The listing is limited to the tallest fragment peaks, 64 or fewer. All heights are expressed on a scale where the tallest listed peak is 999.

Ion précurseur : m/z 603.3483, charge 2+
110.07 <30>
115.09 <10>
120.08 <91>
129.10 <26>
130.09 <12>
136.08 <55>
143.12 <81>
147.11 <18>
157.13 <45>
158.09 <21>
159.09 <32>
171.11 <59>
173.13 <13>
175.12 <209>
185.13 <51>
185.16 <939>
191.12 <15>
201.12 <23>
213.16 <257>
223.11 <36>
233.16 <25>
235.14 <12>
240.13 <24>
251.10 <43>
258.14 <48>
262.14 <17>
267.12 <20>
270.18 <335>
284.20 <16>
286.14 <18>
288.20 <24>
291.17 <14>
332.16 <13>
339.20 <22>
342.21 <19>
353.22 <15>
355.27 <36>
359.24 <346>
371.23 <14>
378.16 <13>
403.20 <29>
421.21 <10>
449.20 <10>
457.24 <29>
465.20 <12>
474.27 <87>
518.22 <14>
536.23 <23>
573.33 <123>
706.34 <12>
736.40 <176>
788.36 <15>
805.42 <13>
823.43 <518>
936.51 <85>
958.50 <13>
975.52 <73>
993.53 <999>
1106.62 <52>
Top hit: VIGLSYVDAIR, probability 99%
Modified residues: none; Formula: C55H92N14O16; Precursor error: +0.4 ppm; Explained intensity: 90%; Bond coverage: 10 of 10; Measured neutral mass: 1204.682 Da; Stretches of unproven order: none
Ions assigned: y9 993.53 | a2 185.16 | y7 823.43 | y3 359.24 | b3 270.18 | b2 213.16 | y1 175.12 | y6 736.40 | y5 573.33 | y4 474.27 | y8 936.51 | IG-28 internal 143.12 | y9-18 975.52 | IG internal 171.11 | immonium Y 136.08 | y10 1106.62 | AI internal 185.13 | GLS internal 258.14 | AI-28 internal 157.13 | SY internal 251.10 | SY-28 internal 223.11 | y4-17 457.24 | y2 288.20 | GLS-18 internal 240.13 | LS internal 201.12 | y1-17 158.09 | y3-17 342.21 | VDA internal 286.14 | IGL internal 284.20 | IGLS internal 371.23 | y7-18 805.42 | LS-28 internal 173.13 | YVD internal 378.16 | SYVD internal 465.20 | GLSY internal 421.21 | YVDA internal 449.20

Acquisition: The study's record names Spodoptera frugiperda and Trichoplusia ni. Proteins were cut into peptides with trypsin. The peak lists were processed by MaxQuant, which moves fragments of known charge to their 1+ m/z.